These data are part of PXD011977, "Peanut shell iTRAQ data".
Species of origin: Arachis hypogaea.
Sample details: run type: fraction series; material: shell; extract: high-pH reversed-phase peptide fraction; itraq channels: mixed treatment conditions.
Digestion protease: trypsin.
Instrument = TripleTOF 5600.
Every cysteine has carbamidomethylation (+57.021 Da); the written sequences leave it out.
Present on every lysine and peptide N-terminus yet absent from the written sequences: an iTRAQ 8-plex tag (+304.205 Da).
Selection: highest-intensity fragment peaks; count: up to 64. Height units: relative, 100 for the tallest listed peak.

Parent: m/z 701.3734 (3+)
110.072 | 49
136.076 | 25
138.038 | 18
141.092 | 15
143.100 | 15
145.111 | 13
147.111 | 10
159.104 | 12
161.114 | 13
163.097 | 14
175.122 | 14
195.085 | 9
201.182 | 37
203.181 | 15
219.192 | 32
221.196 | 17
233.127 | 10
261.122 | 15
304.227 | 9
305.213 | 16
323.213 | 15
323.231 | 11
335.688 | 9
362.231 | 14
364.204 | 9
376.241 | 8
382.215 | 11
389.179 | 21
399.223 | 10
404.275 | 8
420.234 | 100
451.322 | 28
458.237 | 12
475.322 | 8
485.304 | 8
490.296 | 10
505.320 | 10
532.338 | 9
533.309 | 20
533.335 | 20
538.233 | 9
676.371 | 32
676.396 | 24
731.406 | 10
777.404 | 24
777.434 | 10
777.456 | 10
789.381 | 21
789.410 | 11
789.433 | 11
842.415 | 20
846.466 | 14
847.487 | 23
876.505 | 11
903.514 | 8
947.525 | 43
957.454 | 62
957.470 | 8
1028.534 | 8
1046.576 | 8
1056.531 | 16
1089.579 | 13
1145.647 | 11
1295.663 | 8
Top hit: DIHGN(deam)DVVTGIPYQIR, 85%; else something unlisted, 15%
Calculated monoisotopic mass: 2101.1111 Da
Precursor mass error: -6.0 ppm
Cleavages seen: 10 of 15
Annotated peaks:
110.072 | 49 = imm(H)
136.076 | 25 = imm(Y)
138.038 | 18 = unknown
141.092 | 15 = unknown
143.100 | 15 = unknown
145.111 | 13 = unknown
147.111 | 10 = unknown
159.104 | 12 = unknown
161.114 | 13 = unknown
163.097 | 14 = unknown
175.122 | 14 = unknown
195.085 | 9 = unknown
201.182 | 37 = unknown
203.181 | 15 = unknown
219.192 | 32 = unknown
221.196 | 17 = unknown
233.127 | 10 = unknown
261.122 | 15 = unknown
304.227 | 9 = unknown
305.213 | 16 = unknown
323.213 | 15 = unknown
323.231 | 11 = unknown
335.688 | 9 = b3++
362.231 | 14 = unknown
364.204 | 9 = b4++
376.241 | 8 = unknown
382.215 | 11 = unknown
389.179 | 21 = PYQ internal
399.223 | 10 = unknown
404.275 | 8 = unknown
420.234 | 100 = b1
451.322 | 28 = unknown
458.237 | 12 = unknown
475.322 | 8 = unknown
485.304 | 8 = unknown
490.296 | 10 = unknown
505.320 | 10 = a2
532.338 | 9 = unknown
533.309 | 20 = b2
533.335 | 20 = unknown
538.233 | 9 = unknown
676.371 | 32 = y5
676.396 | 24 = unknown
731.406 | 10 = unknown
777.404 | 24 = unknown
777.434 | 10 = unknown
777.456 | 10 = unknown
789.381 | 21 = unknown
789.410 | 11 = unknown
789.433 | 11 = unknown
842.415 | 20 = b5
846.466 | 14 = y7
847.487 | 23 = unknown
876.505 | 11 = unknown
903.514 | 8 = unknown
947.525 | 43 = y8
957.454 | 62 = b6
957.470 | 8 = unknown
1028.534 | 8 = unknown
1046.576 | 8 = y9
1056.531 | 16 = b7
1089.579 | 13 = unknown
1145.647 | 11 = y10
1295.663 | 8 = b10-H2O